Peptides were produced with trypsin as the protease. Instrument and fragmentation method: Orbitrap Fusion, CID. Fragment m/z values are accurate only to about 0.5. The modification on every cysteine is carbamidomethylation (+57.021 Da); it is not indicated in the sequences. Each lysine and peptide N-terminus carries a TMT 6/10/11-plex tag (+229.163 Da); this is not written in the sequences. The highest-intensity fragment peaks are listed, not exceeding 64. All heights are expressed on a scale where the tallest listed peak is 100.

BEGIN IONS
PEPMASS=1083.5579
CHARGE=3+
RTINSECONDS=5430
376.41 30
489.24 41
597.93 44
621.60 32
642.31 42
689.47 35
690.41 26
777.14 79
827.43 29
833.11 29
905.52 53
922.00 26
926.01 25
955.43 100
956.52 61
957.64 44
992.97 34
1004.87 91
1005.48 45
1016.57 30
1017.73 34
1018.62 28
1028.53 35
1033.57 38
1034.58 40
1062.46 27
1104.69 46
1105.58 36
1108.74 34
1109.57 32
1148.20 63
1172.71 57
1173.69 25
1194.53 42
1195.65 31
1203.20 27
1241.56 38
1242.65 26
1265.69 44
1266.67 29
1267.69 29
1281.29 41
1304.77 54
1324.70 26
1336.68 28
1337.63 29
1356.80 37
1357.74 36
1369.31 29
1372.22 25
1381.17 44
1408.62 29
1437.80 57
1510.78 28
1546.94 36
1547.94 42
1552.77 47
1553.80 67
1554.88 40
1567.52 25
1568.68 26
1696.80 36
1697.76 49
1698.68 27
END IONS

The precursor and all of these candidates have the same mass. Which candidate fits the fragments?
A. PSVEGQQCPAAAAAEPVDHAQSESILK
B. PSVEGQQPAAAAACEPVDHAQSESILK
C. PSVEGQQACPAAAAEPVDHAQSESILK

Answer: B (PSVEGQQPAAAAACEPVDHAQSESILK).

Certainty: almost certain
Marked peaks:
ion	m/z
y1	376.41
y2	489.24
b4	642.31
y4	689.47
b6	827.43
y6	905.52
b7	955.43
b7 isotope	956.52
y16++	992.97
b18++	1004.87
y7-NH3	1016.57
y7	1033.57
y8	1104.69
y8 isotope	1105.58
b20++	1108.74
b21++	1172.71
b10	1194.53
b10 isotope	1195.65
y9	1241.56
y9 isotope	1242.65
b11	1265.69
b11 isotope	1266.67
b12	1336.68
b12 isotope	1337.63
y10	1356.80
y10 isotope	1357.74
y12	1552.77
b15	1696.80